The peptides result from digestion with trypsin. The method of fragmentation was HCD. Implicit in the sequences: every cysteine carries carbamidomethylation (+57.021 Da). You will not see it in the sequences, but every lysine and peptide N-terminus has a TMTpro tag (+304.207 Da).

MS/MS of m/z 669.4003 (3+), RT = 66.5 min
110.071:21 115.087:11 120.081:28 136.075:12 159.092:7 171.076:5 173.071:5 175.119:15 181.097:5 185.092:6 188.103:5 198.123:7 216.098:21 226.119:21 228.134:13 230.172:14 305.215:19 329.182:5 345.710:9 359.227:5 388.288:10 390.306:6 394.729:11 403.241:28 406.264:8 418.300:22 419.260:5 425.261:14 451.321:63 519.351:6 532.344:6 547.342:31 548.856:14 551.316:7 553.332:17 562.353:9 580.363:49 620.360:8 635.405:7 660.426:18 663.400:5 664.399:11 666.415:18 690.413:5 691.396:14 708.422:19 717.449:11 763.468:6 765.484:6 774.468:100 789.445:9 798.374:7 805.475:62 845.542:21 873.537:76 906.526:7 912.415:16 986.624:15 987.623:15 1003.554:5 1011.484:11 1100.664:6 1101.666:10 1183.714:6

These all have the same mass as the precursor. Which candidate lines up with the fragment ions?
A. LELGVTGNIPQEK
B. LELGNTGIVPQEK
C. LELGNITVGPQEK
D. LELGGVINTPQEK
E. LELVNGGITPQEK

Selected: D, LELGGVINTPQEK. Matched ions (b and y): 9 for A, 9 for B, 9 for C, 14 for D and 11 for E.

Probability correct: 0.99
Identified fragments: b_5 = 774.47; b_6 = 873.54; y_1 = 451.32; y_4 = 805.48; y_2 = 580.36; b_2 = 547.34; y_4^2+ = 403.24; b_1 = 418.30; a_6 = 845.54; internal NT = 216.10; internal PQ = 226.12; y_3 = 708.42; whole tag = 305.22; b_3 = 660.43; b_7 isotope = 987.62; b_7 = 986.62; y_3-NH3 = 691.40; internal IN = 228.13; b_4 = 717.45; y_4-NH3^2+ = 394.73; y_2-H2O = 562.35; y_3-H2O^2+ = 345.71; internal PQ-CO = 198.12; y_5 = 906.53; a_2 = 519.35; b_8 = 1100.66; a_1 = 390.31; y_3-H2O = 690.41; internal NT-CO = 188.10; parent-H2O^3+ = 663.40; internal INT = 329.18